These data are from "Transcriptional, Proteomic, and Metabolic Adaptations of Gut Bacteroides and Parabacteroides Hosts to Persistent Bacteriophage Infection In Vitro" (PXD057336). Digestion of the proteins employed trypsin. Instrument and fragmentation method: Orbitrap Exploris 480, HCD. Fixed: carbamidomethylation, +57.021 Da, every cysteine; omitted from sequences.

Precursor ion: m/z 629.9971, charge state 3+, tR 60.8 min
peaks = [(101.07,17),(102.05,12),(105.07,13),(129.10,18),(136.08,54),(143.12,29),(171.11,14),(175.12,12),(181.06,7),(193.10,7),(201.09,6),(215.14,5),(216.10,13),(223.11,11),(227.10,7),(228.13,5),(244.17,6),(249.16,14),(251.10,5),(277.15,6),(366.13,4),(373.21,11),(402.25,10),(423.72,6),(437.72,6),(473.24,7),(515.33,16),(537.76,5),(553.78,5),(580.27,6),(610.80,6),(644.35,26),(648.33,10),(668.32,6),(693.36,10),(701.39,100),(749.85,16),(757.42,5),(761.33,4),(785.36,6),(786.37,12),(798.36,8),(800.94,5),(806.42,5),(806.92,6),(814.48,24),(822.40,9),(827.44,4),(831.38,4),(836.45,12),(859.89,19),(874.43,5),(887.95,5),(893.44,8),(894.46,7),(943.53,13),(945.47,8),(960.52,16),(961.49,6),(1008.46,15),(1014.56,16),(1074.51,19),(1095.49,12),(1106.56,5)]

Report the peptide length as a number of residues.
16 residues.

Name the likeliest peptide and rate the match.
IYKENPEAEIGEIQVR
Confidence: 0.99

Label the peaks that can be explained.
175.12: y1, 402.25: y3, 515.33: y4, 701.39: y6, 814.48: y7, 943.53: y8, 1014.56: y9, 806.42: y14²⁺, 887.95: y15²⁺, 277.15: b2, 648.33: b5, 874.43: b7, 437.72: b7²⁺, 945.47: b8, 473.24: b8²⁺, 1074.51: b9, 537.76: b9²⁺, 249.16: a2, 143.12: internal IG-CO, 171.11: internal IG, 201.09: internal EA, 227.10: internal PE, 228.13: internal QV, 101.07: imm. Q, 102.05: imm. E, 136.08: imm. Y, 806.92: y14²⁺ M+1
Further peaks fit a co-eluting peptide: YSDAELEEFR/2 at m/z 629.78, with 251.10: b2, 366.13: b3, 580.27: y4, 693.36: y5, 822.40: y6, 893.44: y7, 1008.46: y8, 1095.49: y9